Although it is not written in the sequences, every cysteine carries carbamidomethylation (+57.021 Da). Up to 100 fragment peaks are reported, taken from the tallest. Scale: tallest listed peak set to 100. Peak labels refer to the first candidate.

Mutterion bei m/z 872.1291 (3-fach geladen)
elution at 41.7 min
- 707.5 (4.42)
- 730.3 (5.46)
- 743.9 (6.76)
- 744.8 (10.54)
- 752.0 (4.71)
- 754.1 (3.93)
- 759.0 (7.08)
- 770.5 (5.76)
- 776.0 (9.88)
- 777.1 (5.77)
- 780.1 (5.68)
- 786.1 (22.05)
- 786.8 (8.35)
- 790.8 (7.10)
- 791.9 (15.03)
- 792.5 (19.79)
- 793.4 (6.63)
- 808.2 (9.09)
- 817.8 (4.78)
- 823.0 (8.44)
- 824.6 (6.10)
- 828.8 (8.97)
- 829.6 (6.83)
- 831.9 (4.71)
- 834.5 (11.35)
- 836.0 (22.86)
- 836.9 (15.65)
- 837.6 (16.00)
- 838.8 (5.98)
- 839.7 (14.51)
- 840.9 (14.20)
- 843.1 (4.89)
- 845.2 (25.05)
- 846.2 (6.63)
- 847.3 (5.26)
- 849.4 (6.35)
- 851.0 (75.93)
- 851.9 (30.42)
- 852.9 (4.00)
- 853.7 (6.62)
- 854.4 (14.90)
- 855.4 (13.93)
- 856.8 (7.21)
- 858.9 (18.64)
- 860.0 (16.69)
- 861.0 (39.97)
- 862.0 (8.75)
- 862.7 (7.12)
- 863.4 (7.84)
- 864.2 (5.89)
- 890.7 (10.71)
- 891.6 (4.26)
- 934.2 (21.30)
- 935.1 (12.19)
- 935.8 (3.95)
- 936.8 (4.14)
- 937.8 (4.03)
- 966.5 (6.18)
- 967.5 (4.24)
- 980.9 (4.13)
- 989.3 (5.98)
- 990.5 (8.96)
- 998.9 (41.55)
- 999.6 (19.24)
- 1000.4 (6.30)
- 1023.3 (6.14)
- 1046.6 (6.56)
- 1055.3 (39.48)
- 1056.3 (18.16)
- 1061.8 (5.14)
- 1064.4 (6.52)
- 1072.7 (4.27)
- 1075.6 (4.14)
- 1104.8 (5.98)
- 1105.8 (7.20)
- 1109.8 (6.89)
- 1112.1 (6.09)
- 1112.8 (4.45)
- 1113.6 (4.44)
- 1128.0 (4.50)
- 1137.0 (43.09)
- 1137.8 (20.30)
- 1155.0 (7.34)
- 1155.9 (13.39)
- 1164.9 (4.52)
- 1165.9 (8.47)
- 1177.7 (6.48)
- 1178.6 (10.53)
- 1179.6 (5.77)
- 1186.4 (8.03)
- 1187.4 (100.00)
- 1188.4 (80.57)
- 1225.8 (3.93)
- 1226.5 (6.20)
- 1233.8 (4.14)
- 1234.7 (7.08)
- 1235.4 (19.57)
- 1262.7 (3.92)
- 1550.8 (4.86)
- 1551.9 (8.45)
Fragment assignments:
707.5  y6
776.0  y13(2+)
934.2  y16(2+) +STK
998.9  y17(2+) +E
1055.3  y18(2+) +L
1137.0  y19(2+) +Y
1187.4  y20(2+) +T
Proposed peptides:
- IQTYLESTKPIIDLYEEM(ox)GKVK (confident, 99%)
Mods: oxidation on M18 | Formula: C118H192N26O38S | Calculated mass: 2613.3612 Da | Precursor mass error: +1.6 ppm | Intensity explained: 21% | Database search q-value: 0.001 | From protein: UMP-CMP kinase (Cmpk1, Q9DBP5) | Neutral mass: 2613.365 Da

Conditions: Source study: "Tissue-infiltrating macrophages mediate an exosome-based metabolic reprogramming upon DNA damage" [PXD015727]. The sample is from Mus musculus. The protease here was trypsin. For these measurements the instrument was LTQ Orbitrap. MS2 resolution: low (0.5 m/z tolerance).